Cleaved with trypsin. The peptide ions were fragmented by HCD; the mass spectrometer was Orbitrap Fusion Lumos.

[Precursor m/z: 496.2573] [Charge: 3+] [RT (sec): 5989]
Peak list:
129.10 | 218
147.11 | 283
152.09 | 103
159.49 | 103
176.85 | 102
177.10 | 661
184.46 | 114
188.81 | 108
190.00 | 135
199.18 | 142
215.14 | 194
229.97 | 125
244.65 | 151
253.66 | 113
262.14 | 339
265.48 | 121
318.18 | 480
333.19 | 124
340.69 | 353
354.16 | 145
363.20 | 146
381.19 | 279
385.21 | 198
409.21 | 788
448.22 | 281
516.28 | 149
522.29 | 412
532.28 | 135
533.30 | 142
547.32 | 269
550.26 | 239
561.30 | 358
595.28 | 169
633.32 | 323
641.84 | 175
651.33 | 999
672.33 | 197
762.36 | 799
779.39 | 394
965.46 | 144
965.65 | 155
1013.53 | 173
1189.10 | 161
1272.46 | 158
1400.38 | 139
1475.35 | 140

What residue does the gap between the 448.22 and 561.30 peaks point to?
The residue mass of leucine or isoleucine (L/I) is 113.08, which matches the gap of 113.08.

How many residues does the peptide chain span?
Peptide length = 11 residues.

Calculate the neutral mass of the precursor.
Taking the proton mass 1.00728 off the m/z and then multiplying by 3 gives 1485.750 Da.

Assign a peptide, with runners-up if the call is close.
(cam)-FKDIFQEIFDK
Confidence: fairly confident
Alternatives: none close

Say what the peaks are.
[(651.33, "y5"), (762.36, "y6-NH3"), (409.21, "y3"), (177.10, "a1"), (522.29, "y4"), (779.39, "y6"), (561.30, "b4"), (262.14, "y2"), (633.32, "y5-H2O"), (147.11, "y1"), (448.22, "b3"), (381.19, "y6-H2O^2"), (129.10, "y1-H2O"), (641.84, "y10^2"), (965.46, "b7"), (533.30, "a4"), (333.19, "b2")]

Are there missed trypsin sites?
1, namely after K2.

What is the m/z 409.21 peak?
That peak, m/z 409.21, is y3: the last 3 residues (FDK), charge 1+.

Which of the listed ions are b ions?
b2, b3, b4 and b7.

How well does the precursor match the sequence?
Calc. m/z 496.2574, error -0.2 ppm.